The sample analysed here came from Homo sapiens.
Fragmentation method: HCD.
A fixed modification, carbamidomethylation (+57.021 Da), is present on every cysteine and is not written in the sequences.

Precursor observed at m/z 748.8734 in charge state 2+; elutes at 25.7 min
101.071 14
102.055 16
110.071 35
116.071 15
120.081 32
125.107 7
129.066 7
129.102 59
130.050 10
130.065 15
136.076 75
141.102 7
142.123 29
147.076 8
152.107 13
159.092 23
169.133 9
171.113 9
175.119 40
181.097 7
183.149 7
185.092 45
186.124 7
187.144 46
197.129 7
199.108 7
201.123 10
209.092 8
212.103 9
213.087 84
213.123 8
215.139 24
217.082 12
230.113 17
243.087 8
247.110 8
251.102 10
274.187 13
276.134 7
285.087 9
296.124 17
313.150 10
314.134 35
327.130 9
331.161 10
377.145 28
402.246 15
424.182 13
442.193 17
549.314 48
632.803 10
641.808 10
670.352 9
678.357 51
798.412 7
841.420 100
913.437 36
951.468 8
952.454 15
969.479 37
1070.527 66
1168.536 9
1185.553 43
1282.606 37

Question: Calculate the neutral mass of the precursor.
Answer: (m/z − 1.00728) × 2 = 1495.732 Da.

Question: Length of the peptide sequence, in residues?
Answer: Residue count: 12.

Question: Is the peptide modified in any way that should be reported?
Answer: Nope.

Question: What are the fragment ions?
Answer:
y6: 841.420
PD internal: 213.087
imm(Y): 136.076
y8: 1070.527
y5: 678.357
y4: 549.314
a2: 187.144
PD-CO internal: 185.092
y9: 1185.553
y1: 175.119
y7: 969.479
y10: 1282.606
TPD internal: 314.134
imm(F): 120.081
b2: 215.139
PDTQ internal: 442.193
TPD-H2O internal: 296.124
TQ internal: 230.113
imm(E): 102.055
y7-NH3: 952.454
y3: 402.246
imm(Q): 101.071
y2: 274.187
DT internal: 217.082
y10^2: 641.808
y10-H2O^2: 632.803
y9-NH3: 1168.536
TQ-H2O internal: 212.103
TP-CO internal: 171.113
y7-H2O: 951.468
TP internal: 199.108
b2-H2O: 197.129
TP-H2O internal: 181.097
FQ internal: 276.134

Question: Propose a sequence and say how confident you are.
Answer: LTPDTQYEFQVR 99%

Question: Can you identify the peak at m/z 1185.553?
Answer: Ion: y9. m/z: 1185.553. Corresponds to the last 9 residues (DTQYEFQVR), charge 1+.

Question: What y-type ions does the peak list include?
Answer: y1, y2, y3, y4, y5, y6, y7, y8, y9 and y10.

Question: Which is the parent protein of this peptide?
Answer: Interleukin-2 receptor subunit beta (IL2RB, P14784), residues 198 to 209.